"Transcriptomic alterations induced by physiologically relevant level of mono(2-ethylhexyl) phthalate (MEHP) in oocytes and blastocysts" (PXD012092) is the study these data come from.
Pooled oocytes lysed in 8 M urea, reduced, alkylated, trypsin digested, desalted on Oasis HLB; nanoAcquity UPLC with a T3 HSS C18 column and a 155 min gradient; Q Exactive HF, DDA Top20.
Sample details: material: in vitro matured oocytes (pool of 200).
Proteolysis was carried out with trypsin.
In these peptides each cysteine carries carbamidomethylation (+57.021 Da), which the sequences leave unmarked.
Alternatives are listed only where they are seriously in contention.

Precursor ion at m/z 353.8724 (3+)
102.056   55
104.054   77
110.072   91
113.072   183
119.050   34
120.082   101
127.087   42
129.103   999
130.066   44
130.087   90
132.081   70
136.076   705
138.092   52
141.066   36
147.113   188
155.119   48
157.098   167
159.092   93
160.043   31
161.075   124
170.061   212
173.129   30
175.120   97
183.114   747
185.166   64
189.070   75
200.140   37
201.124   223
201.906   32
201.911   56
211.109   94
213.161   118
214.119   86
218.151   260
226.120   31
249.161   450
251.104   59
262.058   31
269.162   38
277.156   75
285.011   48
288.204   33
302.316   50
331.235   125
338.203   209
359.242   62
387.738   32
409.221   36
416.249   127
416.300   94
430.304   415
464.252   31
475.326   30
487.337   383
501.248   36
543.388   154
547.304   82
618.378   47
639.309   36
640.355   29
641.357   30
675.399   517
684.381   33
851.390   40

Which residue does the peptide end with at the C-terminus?
Lysine, written K.

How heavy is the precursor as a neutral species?
1058.595 Da, calculated as (m/z − 1.00728) × 3.

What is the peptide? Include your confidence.
EVGVGMALRK
Posterior probability: 99%

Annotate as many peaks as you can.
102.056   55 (a1)
104.054   77 (M immonium)
110.072   91 (n/a)
113.072   183 (n/a)
119.050   34 (n/a)
120.082   101 (n/a)
127.087   42 (n/a)
129.103   999 (y1-H2O)
130.066   44 (n/a)
130.087   90 (y1-NH3)
132.081   70 (n/a)
136.076   705 (n/a)
138.092   52 (n/a)
141.066   36 (n/a)
147.113   188 (y1)
155.119   48 (n/a)
157.098   167 (n/a)
159.092   93 (n/a)
160.043   31 (n/a)
161.075   124 (n/a)
170.061   212 (n/a)
173.129   30 (n/a)
175.120   97 (n/a)
183.114   747 (n/a)
185.166   64 (n/a)
189.070   75 (n/a)
200.140   37 (y3-NH3++)
201.124   223 (a2)
201.906   32 (n/a)
201.911   56 (n/a)
211.109   94 (b2-H2O)
213.161   118 (n/a)
214.119   86 (internal-GVG)
218.151   260 (n/a)
226.120   31 (n/a)
249.161   450 (n/a)
251.104   59 (n/a)
262.058   31 (n/a)
269.162   38 (n/a)
277.156   75 (n/a)
285.011   48 (n/a)
288.204   33 (n/a)
302.316   50 (n/a)
331.235   125 (n/a)
338.203   209 (y6++)
359.242   62 (n/a)
387.738   32 (y7++)
409.221   36 (n/a)
416.249   127 (y8++)
416.300   94 (y3)
430.304   415 (n/a)
464.252   31 (n/a)
475.326   30 (n/a)
487.337   383 (y4)
501.248   36 (n/a)
543.388   154 (n/a)
547.304   82 (n/a)
618.378   47 (y5)
639.309   36 (n/a)
640.355   29 (n/a)
641.357   30 (n/a)
675.399   517 (y6)
684.381   33 (n/a)
851.390   40 (n/a)

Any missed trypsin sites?
1; cleavage was missed after R9.

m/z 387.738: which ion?
For m/z 387.738, the assignment is y7++: the last 7 residues (VGMALRK), charge 2+.

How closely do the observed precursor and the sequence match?
Calculation gives m/z 353.8708, hence an error of +4.4 ppm.

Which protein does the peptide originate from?
Fatty acid-binding protein 5 (FABP5, P55052), residues 25 to 34.